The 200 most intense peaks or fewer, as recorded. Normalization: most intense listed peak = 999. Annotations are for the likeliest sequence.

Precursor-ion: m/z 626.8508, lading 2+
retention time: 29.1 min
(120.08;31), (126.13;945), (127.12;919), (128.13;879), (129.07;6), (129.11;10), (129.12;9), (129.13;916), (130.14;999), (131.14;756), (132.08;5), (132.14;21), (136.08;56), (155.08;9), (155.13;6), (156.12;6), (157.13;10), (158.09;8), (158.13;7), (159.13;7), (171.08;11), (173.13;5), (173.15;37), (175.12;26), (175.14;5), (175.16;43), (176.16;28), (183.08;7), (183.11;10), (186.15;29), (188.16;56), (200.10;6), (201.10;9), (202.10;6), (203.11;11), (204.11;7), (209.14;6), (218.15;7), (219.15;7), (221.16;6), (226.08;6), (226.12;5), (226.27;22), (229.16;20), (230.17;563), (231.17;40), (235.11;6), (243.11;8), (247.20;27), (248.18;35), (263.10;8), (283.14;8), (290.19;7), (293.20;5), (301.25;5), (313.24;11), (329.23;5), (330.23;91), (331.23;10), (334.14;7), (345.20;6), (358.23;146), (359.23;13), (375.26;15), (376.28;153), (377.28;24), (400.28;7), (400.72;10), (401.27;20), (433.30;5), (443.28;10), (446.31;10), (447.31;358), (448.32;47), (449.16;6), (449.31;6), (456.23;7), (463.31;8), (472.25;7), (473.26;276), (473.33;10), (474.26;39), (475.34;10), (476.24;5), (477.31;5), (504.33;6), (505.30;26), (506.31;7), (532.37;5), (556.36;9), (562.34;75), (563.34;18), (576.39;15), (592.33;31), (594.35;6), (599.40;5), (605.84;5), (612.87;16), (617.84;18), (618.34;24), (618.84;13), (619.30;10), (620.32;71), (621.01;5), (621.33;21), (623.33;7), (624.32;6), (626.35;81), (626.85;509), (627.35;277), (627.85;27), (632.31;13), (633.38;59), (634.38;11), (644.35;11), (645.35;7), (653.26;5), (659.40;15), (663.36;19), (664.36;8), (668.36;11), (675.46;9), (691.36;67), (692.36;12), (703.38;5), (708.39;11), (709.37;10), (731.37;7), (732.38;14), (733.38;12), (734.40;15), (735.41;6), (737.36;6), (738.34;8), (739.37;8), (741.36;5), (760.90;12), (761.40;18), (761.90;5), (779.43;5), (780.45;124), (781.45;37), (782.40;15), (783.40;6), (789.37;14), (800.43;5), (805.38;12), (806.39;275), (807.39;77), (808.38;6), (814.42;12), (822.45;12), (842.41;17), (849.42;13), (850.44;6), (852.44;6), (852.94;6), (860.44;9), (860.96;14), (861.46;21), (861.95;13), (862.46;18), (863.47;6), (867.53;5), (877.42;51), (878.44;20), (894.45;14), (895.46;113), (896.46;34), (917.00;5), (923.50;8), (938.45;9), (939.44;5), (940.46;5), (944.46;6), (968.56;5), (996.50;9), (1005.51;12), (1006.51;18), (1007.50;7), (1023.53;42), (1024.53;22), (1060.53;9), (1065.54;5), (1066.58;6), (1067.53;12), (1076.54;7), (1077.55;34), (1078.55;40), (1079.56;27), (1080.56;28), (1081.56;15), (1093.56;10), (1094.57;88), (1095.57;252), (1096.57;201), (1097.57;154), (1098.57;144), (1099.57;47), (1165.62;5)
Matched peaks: imm F 120.08, reporter 126.13, reporter 127.12, reporter 128.13, reporter 129.13, reporter 130.14, reporter 131.14, reporter iso1 132.14, whole tag 230.17, whole tag iso1 231.17, DF-CO internal 235.11, DF internal 263.10, a1 330.23, a1 iso1 331.23, DFA internal 334.14, b1 358.23, b1 iso1 359.23, y1 376.28, y1 iso1 377.28, y2 447.31, y2 iso1 448.32, DFAD internal 449.16, b2-NH3 456.23, b2 473.26, b2 iso1 474.26, y3 562.34, y3 iso1 563.34, a3 592.33, p-H2O++ 617.84, p-NH3++ 618.34, p-NH3++ iso1 618.84, b3 620.32, b3 iso1 621.33, p++ 626.85, p++ iso1 627.35, p++ iso2 627.85, y4 633.38, y4 iso1 634.38, a4 663.36, a4 iso1 664.36, b4 691.36, y5 780.45, y5 iso1 781.45, b5-NH3 789.37, b5 806.39, b5 iso1 807.39, b6 877.42, y6-NH3 878.44, y6 895.46, y6 iso1 896.46
Top hit: [TMT6plex]-QDFADAK[TMT6plex]
Assignment confidence: 99%
Modified residues: a TMT 6/10/11-plex tag on the N-terminus and a TMT 6/10/11-plex tag on K7; Formula: C50[13C]8H91N11[15N]2O17; Calculated monoisotopic mass: 1251.6865 Da; Mass error: +0.4 ppm; Species: Homo sapiens; Observed mass: 1251.687 Da; Order not shown by the fragments: none

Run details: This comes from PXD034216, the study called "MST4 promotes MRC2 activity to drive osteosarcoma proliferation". The sample was taken from Homo sapiens. Proteins were digested with trypsin. Acquisition details: instrument Orbitrap Fusion, fragmentation HCD.